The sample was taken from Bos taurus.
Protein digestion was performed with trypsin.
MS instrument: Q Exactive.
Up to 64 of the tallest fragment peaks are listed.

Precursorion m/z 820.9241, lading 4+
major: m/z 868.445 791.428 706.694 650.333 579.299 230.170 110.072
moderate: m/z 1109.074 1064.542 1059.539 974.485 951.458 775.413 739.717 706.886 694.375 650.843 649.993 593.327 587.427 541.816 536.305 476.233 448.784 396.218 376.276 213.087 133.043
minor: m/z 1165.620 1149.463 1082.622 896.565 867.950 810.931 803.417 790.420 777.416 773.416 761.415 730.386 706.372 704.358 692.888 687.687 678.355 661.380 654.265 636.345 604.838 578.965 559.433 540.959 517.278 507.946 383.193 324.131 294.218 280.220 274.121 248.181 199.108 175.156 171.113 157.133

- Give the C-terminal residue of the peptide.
  K, lysine.

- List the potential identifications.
  1) [+229.1629]-K[+229.1629]PPDADGC[+57.0215]LHADPDLGVLC[+57.0215]PTGC[+57.0215]K[+229.1629] [firm]

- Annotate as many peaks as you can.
  791.428	y5
579.299	b12^3
706.694	b16^3
110.072	immonium H
650.333	b14^3 isotope
230.170	whole tag
868.445	b12^2
593.327	y3
649.993	b14^3
951.458	y6
587.427	b1
396.218	y5^2
448.784	b4^2
376.276	y1
706.886	b9^2
133.043	immonium C(cam)
694.375	y4
1059.539	b16^2
775.413	b10^2
739.717	b17^3
1064.542	y7
536.305	y2
476.233	y6^2
213.087	internal PD
541.816	b6^2
974.485	b14^2
1109.074	b17^2
171.113	internal LG
810.931	b11^2
687.687	b15^3
517.278	b10^3
324.131	internal HAD
199.108	internal PT
383.193	internal PDLG
540.959	b11^3
294.218	b1^2
896.565	b4
1082.622	b6
559.433	a1
777.416	b18^3
1165.620	b18^2
274.121	internal C[+57.0215]L

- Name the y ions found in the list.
  y1, y2, y3, y4, y5, y6 and y7.

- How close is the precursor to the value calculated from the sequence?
  A theoretical m/z of 820.9237 puts the error at +0.4 ppm.

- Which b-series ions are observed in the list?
  b1, b4, b6, b9, b10, b11, b12, b14, b15, b16, b17 and b18.